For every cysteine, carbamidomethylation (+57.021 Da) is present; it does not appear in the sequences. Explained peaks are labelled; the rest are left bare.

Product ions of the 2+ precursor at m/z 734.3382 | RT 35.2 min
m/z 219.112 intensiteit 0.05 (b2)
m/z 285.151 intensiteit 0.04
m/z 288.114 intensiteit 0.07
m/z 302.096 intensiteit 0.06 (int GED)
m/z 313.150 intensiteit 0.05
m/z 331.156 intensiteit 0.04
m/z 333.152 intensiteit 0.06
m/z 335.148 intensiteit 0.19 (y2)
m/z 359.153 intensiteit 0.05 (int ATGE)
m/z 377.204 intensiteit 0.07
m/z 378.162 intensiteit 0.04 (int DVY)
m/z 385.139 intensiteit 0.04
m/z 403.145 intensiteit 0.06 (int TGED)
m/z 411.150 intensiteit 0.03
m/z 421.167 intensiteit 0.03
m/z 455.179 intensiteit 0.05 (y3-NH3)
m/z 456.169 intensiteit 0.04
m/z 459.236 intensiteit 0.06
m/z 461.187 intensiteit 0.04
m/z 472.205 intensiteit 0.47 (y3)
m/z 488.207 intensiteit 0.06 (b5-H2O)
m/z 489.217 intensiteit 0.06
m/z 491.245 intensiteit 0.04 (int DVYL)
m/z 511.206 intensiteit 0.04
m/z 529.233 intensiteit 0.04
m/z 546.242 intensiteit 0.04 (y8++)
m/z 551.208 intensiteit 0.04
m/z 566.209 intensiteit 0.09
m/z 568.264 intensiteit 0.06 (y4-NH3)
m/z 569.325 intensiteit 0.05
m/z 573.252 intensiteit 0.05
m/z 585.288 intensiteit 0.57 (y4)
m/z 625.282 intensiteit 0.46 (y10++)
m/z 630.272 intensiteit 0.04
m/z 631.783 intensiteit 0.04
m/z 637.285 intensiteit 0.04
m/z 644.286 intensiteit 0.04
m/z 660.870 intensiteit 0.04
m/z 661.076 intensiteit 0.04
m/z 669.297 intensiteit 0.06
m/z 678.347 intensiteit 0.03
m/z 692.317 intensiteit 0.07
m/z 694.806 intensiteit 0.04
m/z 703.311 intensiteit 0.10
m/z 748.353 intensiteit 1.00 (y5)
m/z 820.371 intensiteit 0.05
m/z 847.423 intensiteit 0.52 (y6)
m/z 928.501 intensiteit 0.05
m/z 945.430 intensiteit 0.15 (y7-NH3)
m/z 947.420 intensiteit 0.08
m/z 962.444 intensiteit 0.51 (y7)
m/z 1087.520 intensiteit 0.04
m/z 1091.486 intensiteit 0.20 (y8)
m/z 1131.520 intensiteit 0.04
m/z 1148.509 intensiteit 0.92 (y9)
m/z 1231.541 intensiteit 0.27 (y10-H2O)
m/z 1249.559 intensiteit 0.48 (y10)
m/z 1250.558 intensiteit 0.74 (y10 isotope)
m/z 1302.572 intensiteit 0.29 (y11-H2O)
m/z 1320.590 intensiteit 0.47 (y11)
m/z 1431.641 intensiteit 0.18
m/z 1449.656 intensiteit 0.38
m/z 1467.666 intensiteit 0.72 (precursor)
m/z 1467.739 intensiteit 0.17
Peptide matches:
  FATGEDVYLHCR (0.99)
Chemical formula: C64H94N18O20S | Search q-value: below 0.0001 | Neutral mass: 1466.662 Da | Residues the ladder does not order: C11-R12

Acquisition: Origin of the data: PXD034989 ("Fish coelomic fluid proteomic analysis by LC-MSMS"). The digesting enzyme was trypsin. These spectra were measured on timsTOF Pro.